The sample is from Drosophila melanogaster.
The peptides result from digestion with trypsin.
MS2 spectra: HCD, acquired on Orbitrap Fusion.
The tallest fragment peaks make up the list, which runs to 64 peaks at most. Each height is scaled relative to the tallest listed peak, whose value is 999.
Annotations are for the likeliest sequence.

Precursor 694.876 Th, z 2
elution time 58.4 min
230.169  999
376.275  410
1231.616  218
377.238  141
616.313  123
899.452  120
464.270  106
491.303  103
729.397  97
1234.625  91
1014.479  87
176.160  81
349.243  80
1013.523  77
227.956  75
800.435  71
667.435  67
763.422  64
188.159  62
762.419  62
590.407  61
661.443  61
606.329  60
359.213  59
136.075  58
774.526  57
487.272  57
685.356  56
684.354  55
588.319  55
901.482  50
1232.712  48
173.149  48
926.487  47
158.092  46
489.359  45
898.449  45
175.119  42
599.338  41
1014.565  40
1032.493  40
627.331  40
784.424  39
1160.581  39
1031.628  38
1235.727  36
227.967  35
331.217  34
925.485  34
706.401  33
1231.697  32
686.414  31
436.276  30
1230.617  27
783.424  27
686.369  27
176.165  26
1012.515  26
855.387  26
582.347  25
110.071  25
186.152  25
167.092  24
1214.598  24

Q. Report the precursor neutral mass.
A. The calculation (m/z − 1.00728) × 2 returns 1387.737 Da.

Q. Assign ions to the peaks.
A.
  376.275 y1
  491.303 y2
  606.329 y3
  762.419 y5
  925.485 y6
  1012.515 y7
  377.238 b1
  464.270 b2
  627.331 b3
  684.354 b4
  783.424 b5
  898.449 b6
  588.319 y3-H2O
  349.243 a1
  436.276 a2
  599.338 a3
  686.369 precursor-NH3++
  136.075 Y immonium
  230.169 cleaved tag

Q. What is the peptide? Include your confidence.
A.
  (tmt)-FSYGVDDK(tmt) | 99%

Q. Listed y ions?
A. y1, y2, y3, y5, y6 and y7.

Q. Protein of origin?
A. RH13984p (Ccp84Ab, Q8SZL4), residues 64 to 71; it is shared, with other genes numbering 1.

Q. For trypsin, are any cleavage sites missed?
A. There are none.